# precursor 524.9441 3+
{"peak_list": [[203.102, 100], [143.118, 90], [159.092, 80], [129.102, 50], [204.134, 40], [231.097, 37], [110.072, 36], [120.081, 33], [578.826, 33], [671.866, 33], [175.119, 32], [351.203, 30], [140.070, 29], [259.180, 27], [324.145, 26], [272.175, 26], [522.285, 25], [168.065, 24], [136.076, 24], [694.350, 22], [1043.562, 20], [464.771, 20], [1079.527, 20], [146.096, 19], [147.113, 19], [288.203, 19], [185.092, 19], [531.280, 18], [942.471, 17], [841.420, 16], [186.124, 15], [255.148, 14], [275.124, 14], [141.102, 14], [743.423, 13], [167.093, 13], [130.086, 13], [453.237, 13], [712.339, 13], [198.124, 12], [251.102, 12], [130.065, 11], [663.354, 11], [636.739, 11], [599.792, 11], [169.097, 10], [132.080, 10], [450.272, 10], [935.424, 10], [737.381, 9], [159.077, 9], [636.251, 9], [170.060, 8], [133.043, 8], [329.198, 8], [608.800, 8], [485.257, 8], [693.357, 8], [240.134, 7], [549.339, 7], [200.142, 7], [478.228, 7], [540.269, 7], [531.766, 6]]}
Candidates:
* TEWLDGKH[Carbamidomethyl]VVFGK: 90%
Modifications: carbamidomethylation on H8
Elemental formula: C73H109N19O20
Monoisotopic mass: 1571.8096 Da
Mass error: +0.5 ppm
From protein: Peptidyl-prolyl cis-trans isomerase A (PPIA, P62937)
Residues: 119-131
Species: Homo sapiens
Precursor neutral mass: 1571.810 Da
Stretches of unproven order: T1-E2, G6-K7
Assigned peaks: 147.11 [y(1) +K], 204.13 [y(2) +G], 351.20 [y(3) +F], 450.27 [y(4) +V], 549.34 [y(5) +V], 743.42 [y(6) +H[Carbamidomethyl]], 464.77 [y(8)^2 +GK], 1043.56 [y(9) +D], 522.29 [y(9)^2], 578.83 [y(10)^2 +L], 671.87 [y(11)^2 +W], 231.10 [b(2) +TE], 129.10 [y(1)-H2O], 130.09 [y(1)-NH3], 186.12 [y(2)-H2O], 663.35 [y(11)-NH3^2], 203.10 [a(2)], 110.07 [immonium H], 120.08 [immonium F], 159.09 [immonium W]

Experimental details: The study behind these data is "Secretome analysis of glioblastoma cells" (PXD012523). Sample source (organism): Homo sapiens. Sample conditions: strain: LN308 glioblastoma cell line; material: conditioned medium (secretome); medium: serum-free DMEM; extract: ethanol-precipitated proteins, tryptic digest. Proteins were proteolysed with trypsin. For these measurements the instrument was Q Exactive and fragmentation was done by HCD.